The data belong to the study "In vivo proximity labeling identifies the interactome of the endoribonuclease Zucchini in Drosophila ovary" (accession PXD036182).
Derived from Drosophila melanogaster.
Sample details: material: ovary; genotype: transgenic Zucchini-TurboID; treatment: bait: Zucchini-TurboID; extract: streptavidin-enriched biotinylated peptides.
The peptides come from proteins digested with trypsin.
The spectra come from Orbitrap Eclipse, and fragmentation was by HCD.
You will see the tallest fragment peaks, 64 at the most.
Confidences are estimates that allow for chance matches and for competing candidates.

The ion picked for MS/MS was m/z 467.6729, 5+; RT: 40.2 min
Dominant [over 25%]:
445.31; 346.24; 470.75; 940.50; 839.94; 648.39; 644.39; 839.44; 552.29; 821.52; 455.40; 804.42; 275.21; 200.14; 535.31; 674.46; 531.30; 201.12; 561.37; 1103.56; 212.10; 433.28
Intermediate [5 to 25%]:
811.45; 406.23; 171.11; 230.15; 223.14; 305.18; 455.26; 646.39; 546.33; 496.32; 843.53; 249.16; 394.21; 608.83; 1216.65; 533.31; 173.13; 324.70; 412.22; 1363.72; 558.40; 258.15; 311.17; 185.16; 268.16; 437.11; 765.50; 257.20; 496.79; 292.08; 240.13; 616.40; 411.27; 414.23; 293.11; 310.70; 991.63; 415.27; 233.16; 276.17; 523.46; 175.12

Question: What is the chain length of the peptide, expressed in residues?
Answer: 20 residues long.

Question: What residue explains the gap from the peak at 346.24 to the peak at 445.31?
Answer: A gap of 99.07 fits valine (V), residue mass 99.07.

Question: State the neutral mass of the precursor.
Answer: The m/z less the proton mass (1.00728), all multiplied by 5, is 2333.328 Da.

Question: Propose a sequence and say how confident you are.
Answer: AHRVAIYEYLFKEGVIVAKK
How sure: 99%

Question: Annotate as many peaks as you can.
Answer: int VA = 171.11; int AK = 200.14; int KE-CO = 230.15; int KE-H2O = 240.13; y2-H2O+ = 257.20; int KE = 258.15; b5++ = 268.16; y2+ = 275.21; int FK = 276.17; int YE = 293.11; b6++ = 324.70; y3+ = 346.24; b7++ = 406.23; y11+++ = 411.27; int KEGV = 414.23; y4+ = 445.31; b8++ = 470.75; b5+ = 535.31; b9++ = 552.29; y5+ = 558.40; b10++ = 608.83; b6+ = 648.39; b7+ = 811.45; b14++ = 839.44; b14++ isotope = 839.94; y8+ = 843.53; b8+ = 940.50; b9+ = 1103.56; b10+ = 1216.65; b11+ = 1363.72

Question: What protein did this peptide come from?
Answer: Small ribosomal subunit protein eS10B (RpS10b, Q9VWG3), residues 6 to 25; number of other genes with the same peptide: 2.

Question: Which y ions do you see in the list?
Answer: y2, y3, y4, y5, y8 and y11.

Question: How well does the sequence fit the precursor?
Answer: Taking 467.6725 as the calculated m/z, the error equals +0.9 ppm.

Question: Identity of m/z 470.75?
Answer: m/z 470.75 is labelled b8++, which refers to the first 8 residues (AHRVAIYE), charge 2+.